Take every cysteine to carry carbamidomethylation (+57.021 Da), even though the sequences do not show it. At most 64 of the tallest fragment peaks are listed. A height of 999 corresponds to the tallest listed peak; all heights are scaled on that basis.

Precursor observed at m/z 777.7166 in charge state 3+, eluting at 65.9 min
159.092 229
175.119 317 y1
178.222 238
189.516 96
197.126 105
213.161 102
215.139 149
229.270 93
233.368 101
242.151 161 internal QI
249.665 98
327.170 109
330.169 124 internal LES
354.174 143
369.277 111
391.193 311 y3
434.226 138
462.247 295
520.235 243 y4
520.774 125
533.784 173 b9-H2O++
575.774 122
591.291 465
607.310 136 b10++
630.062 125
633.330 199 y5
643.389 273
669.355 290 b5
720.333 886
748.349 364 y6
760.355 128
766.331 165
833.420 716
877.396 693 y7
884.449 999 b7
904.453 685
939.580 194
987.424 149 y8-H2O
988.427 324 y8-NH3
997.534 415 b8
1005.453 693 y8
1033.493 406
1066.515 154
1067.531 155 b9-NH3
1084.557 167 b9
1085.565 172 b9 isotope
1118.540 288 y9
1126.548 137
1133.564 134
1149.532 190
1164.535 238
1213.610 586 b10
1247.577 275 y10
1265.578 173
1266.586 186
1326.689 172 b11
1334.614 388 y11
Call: [+27.9949]-IRELESQISELQEDLESER (prob. 40%) / something else (prob. 60%)

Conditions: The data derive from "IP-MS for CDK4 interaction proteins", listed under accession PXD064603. Sample origin: Homo sapiens. Conditions of this sample: strain: HEK-293T; material: cells; genotype: Flag empty vector; treatment: anti-Flag immunoprecipitation; time: 48 h after transfection; extract: Flag M2-agarose pull-down, SDS-PAGE. The digesting enzyme was trypsin. These are HCD spectra acquired on Orbitrap Fusion Lumos.